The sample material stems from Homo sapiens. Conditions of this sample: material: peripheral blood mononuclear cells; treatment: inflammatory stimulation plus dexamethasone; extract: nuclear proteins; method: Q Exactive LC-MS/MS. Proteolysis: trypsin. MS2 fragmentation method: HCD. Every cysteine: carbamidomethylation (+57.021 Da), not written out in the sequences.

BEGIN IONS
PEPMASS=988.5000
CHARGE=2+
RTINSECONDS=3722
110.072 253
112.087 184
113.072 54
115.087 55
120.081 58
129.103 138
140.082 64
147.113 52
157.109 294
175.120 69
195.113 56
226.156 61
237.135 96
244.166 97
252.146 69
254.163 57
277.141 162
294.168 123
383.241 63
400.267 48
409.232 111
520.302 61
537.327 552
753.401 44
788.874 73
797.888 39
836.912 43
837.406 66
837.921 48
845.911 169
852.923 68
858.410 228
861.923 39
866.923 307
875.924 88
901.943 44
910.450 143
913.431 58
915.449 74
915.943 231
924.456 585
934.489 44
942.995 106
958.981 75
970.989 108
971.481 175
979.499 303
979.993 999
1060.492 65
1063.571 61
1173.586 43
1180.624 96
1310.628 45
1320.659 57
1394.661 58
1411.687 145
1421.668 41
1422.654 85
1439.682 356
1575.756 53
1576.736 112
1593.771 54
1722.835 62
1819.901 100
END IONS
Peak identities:
ion	m/z
y1	147.113
y2	244.166
y3	400.267
y4	537.327
y6	753.401
y7	913.431
y8	1060.492
y9	1173.586
y10	1320.659
y14	1722.835
y14++	861.923
y15	1819.901
y15++	910.450
b2	254.163
b9	1063.571
b11	1310.628
b12	1439.682
b13	1576.736
b13++	788.874
b14++	866.923
b15++	915.449
y1-H2O	129.103
y2-H2O	226.156
y3-NH3	383.241
y4-NH3	520.302
y14-H2O++	852.923
y15-NH3++	901.943
b2-NH3	237.135
b12-H2O	1421.668
b12-NH3	1422.654
b14-NH3++	858.410
a12	1411.687
parent-H2O++	979.499
parent-NH3++	979.993
internal PP	195.113
internal HR	294.168
H immonium	110.072
R-NH3 immonium	112.087
F immonium	120.081
Candidate peptides:
- RPPSAFFLFCSEHRPK - 99%
Mods: only the fixed ones | Chemical formula: C91H134N26O22S | Bonds covered: 12 of 15 | Protein: High mobility group protein B2 (HMGB2, P26583) | Protein's organism: Homo sapiens